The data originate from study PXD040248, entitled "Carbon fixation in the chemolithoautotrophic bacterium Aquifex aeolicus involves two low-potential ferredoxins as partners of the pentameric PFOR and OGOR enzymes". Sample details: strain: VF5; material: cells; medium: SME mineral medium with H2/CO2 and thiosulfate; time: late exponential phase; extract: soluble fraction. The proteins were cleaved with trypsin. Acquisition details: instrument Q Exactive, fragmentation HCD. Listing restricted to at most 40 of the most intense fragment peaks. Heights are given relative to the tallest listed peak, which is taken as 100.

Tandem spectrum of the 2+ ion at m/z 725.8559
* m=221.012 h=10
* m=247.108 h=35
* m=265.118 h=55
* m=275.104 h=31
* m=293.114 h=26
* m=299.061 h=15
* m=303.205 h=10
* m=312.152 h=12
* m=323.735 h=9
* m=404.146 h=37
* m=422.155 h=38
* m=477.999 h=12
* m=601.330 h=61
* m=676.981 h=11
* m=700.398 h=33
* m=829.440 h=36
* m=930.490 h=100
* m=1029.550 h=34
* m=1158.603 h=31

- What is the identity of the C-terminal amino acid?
  Lysine, i.e. K.

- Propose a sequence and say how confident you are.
  EYEVTEVGAQTPK (firm)

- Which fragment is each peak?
  y(9)	930.490
y(6)	601.330
a(2)	265.118
b(3)	422.155
b(3)-18	404.146
y(8)	829.440
y(10)	1029.550
y(7)	700.398
b(2)-18	275.104
y(11)	1158.603
b(2)	293.114

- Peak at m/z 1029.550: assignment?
  m/z 1029.550 is due to y(10), that is, the last 10 residues (VTEVGAQTPK), charge 1+.

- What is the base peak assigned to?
  At m/z 930.490 the ion is y(9), which denotes the last 9 residues (TEVGAQTPK), charge 1+.

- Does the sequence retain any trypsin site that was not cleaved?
  No missed sites.